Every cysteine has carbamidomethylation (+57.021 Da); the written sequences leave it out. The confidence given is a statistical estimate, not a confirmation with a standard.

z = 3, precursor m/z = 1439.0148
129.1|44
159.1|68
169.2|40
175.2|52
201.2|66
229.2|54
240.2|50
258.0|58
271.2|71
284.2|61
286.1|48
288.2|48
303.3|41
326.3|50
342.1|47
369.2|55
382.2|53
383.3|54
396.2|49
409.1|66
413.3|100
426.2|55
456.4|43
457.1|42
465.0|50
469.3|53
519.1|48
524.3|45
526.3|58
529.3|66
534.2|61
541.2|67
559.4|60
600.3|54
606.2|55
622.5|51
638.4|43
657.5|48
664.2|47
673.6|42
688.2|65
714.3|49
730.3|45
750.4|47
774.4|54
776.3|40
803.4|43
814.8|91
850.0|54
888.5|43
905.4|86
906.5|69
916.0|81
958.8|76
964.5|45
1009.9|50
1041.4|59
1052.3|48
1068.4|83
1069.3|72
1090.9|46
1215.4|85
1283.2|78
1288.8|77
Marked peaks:
y4: 519.1
y8: 905.4
y9: 1068.4
b11: 1288.8
b12(2+): 673.6
b16(2+): 850.0
y1-18: 129.1
y10 or b22(2+): 1215.4
imm(W): 159.1
Peptide matches:
1. ALQWALIEHILGANPAAYMYAMGPGMSEIFYNNGTDEQK | 0.60
2. something unlisted | 0.40

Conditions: The sample derives from Mycolicibacterium smegmatis. Conditions of this sample: material: whole cells; medium: Middlebrook 7H9; time: mid-exponential phase (OD600 0.8); genotype: wild type. The protease used was trypsin. Data were collected on Orbitrap Fusion. Fragment tolerance: 0.5 m/z.